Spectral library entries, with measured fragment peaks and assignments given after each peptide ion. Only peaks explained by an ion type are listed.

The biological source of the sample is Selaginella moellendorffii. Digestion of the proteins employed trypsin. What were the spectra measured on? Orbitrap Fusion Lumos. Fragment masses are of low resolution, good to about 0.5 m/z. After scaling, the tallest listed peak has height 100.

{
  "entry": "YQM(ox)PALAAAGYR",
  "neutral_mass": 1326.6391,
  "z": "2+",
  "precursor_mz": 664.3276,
  "data": {"292.3": [15, "b2"], "439.2": [17, "b3"], "519.0": [31, "y10(2+)"], "583.0": [8, "y11(2+)"], "607.6": [9, "b5"], "608.6": [18, "y6"], "655.4": [39, "parent-H2O(2+)"], "720.4": [12, "b6"], "889.7": [100, "y9"], "890.6": [41, "y9 13C"], "933.6": [10, "b9"], "1036.8": [36, "y10"], "1037.8": [14, "y10 13C"]}
}
Estimated probability: 90%